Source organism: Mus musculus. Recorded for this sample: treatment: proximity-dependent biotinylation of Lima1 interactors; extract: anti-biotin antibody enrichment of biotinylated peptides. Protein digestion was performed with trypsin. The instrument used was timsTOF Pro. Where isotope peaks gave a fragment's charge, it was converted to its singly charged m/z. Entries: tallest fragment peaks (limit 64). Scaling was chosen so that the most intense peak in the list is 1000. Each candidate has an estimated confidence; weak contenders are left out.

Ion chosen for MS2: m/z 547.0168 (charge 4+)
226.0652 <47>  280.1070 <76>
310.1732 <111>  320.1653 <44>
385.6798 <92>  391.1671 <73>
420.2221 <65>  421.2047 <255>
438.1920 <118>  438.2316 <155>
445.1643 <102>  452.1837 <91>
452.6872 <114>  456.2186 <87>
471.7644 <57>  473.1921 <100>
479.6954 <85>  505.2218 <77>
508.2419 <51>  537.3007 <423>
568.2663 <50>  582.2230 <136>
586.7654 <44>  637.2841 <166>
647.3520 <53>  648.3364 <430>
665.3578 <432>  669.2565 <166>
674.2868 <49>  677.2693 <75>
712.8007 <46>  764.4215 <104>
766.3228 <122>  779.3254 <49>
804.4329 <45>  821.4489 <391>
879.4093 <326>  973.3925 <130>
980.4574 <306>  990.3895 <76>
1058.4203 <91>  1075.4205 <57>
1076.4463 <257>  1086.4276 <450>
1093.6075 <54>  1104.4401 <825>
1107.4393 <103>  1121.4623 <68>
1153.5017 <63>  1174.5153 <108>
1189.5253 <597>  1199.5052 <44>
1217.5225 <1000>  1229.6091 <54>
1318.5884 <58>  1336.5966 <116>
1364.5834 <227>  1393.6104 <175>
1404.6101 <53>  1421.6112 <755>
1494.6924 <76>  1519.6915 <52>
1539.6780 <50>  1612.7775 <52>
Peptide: FC[+57.0215]HHSPHSNLFGVQVQYK
Certainty: 0.99
Molecular formula: C99H141N29O26S; Calculated mass: 2184.0323 Da; Error: +2.6 ppm; Measured neutral mass: 2184.038 Da; Residues the ladder does not order: F1-H3, P6-H7, Y17-K18
Peak labels: a_2 280.1070 | y_2 310.1732 | y_3-H2O 420.2221 | y_3-NH3 421.2047 | y_3 438.2316 | b_3 445.1643 | b_7^2 452.1837 | y_4 537.3007 | b_4 582.2230 | y_5-NH3 648.3364 | y_5 665.3578 | b_5 669.2565 | b_11-NH3^2 674.2868 | y_6 764.4215 | y_7-NH3 804.4329 | y_7 821.4489 | b_8 990.3895 | a_9 1076.4463 | b_9-H2O 1086.4276 | b_9 1104.4401 | a_10 1189.5253 | b_10-H2O 1199.5052 | b_10 1217.5225 | a_11 1336.5966 | b_11 1364.5834 | a_12 1393.6104 | b_12 1421.6112